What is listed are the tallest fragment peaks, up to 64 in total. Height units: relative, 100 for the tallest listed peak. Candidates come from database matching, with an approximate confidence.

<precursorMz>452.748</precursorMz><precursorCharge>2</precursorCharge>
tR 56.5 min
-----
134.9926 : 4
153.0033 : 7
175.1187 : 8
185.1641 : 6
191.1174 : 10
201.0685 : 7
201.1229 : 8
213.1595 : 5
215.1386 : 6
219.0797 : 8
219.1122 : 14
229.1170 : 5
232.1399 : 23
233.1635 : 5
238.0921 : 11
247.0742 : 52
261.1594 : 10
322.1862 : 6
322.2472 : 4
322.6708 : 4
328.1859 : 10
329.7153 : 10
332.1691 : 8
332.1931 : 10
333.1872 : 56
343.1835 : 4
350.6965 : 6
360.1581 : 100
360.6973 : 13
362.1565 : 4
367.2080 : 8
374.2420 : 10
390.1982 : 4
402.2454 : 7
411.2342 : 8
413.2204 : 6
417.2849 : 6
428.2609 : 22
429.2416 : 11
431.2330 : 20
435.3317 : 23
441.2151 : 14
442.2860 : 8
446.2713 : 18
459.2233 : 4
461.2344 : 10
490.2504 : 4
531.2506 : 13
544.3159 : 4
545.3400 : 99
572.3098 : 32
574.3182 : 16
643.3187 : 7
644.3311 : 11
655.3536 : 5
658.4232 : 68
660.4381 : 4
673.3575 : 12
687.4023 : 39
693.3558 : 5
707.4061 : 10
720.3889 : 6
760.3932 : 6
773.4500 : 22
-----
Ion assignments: y1 +R 175.12, y2 +G 232.14, y3 +T 333.19, y4 +L 446.27, y5 +V 545.34, y6 +I 658.42, y6++ 329.72, y7 +D 773.45, b2 +MD 247.07, b3 +I 360.16, b4 +V 459.22, b5 +L 572.31, b6 +T 673.36, y4-H2O 428.26, y4-NH3 429.24, b4-H2O 441.22, b6-H2O 655.35, a2 219.08, a4 431.23, a5 544.32, internal IV-CO 185.16, internal DI-CO 201.12, internal IV 213.16, internal LT 215.14, internal DI 229.12, internal DIV 328.19
Best candidate: MDIVLTGR
ID confidence: near certain
PTMs: none
Molecular formula: C38H69N11O12S
Theoretical neutral mass: 903.4848 Da
Share of listed intensity explained: 65%
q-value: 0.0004
Precursor neutral mass: 903.481 Da
Residues the ladder does not order: none

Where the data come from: Peptides were produced with trypsin as the protease. Measured on LTQ Orbitrap Velos (CID).